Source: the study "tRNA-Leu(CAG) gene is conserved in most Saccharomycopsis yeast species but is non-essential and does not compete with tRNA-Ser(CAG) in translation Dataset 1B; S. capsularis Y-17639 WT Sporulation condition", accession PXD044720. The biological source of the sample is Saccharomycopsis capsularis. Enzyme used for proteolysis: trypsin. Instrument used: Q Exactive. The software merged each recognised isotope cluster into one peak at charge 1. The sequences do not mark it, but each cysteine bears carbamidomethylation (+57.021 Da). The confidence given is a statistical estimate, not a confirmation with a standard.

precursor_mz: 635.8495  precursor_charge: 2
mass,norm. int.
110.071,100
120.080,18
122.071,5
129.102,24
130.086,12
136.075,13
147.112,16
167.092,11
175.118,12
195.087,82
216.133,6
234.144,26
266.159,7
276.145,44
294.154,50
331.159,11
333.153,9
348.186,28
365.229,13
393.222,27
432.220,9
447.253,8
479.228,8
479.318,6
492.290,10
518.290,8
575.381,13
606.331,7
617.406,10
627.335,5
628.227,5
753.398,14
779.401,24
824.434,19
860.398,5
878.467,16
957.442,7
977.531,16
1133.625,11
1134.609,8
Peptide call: HGVVVGGFAVNSK [almost certain]
PTMs: none | Backbone bonds with an ion: 11 of 12 | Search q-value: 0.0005 | Source protein: Protein ARG5,6, mitochondrial (DASC09_046410, A0AAV5QRF4) | Precursor neutral mass: 1269.684 Da | Residues the ladder does not order: none
Fragment matches: 147.112 y1, 234.144 y2, 348.186 y3, 447.253 y4, 518.290 y5, 779.401 y8, 878.467 y9, 977.531 y10, 1133.625 y12, 195.087 b2, 294.154 b3, 393.222 b4, 492.290 b5, 606.331 b7, 753.398 b8, 824.434 b9, 129.102 y1-H2O, 130.086 y1-NH3, 216.133 y2-H2O, 331.159 y3-NH3, 276.145 b3-H2O, 167.092 a2, 266.159 a3, 365.229 a4, 627.335 prec-NH3++, 333.153 int GGFA, 432.220 int FAVN, 110.071 immonium H, 120.080 immonium F